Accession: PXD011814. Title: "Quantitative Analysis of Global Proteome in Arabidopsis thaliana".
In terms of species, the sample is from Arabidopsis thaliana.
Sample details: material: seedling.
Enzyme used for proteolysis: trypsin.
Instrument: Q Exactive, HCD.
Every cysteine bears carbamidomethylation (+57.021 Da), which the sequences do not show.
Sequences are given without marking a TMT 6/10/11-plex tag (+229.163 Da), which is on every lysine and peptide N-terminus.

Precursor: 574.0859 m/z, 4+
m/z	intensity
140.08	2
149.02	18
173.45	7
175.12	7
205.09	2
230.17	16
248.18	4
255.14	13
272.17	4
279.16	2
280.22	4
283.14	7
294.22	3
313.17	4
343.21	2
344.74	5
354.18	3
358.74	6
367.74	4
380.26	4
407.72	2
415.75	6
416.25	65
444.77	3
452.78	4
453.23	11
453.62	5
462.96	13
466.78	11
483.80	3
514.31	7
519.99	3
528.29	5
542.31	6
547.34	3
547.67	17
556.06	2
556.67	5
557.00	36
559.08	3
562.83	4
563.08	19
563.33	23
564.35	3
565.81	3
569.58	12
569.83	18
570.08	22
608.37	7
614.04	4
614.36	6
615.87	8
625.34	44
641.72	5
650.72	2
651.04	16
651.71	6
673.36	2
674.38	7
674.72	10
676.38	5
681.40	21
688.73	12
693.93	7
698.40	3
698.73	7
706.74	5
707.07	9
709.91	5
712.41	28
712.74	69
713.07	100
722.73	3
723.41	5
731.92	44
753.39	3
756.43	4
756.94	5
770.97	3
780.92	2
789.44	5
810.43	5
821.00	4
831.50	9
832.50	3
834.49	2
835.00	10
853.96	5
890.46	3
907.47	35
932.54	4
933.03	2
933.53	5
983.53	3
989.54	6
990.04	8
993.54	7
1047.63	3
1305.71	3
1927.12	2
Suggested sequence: KEDTPKPGQPGQAPR - firm, 99%
Mods: only the fixed ones
Molecular formula: C92[13C]12H172N25[15N]3O29
Calculated monoisotopic mass: 2292.3159 Da
Precursor mass error: -0.6 ppm
Share of listed intensity explained: 49%
Backbone bonds with an ion: 12 of 14
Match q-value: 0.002
Precursor neutral mass: 2292.314 Da
Order taken from the database: P5-K6, G11-Q12
Explained peaks: 175.12 (y1), 230.17 (tag ion), 255.14 (y2-NH3), 272.17 (y2), 283.14 (int. PGQ), 294.22 (b1++), 313.17 (y6++), 343.21 (y3), 354.18 (int. PGQA), 358.74 (b2++), 416.25 (b3++), 462.96 (b6+++), 466.78 (b4++), 514.31 (b8+++), 528.29 (y5), 557.00 (b9+++), 569.58 (p-H2O++++), 569.83 (p-NH3++++), 570.08 (p-NH3++++ isotope), 625.34 (y6), 651.04 (b12+++), 674.72 (b13+++), 681.40 (y11++), 693.93 (b6++), 707.07 (b14+++), 723.41 (y12-NH3++), 731.92 (y12++), 753.39 (y7), 770.97 (b8++), 780.92 (y13-NH3++), 789.44 (y13++), 810.43 (y8), 831.50 (b3), 835.00 (b9++), 853.96 (y14++), 907.47 (y9), 932.54 (b4)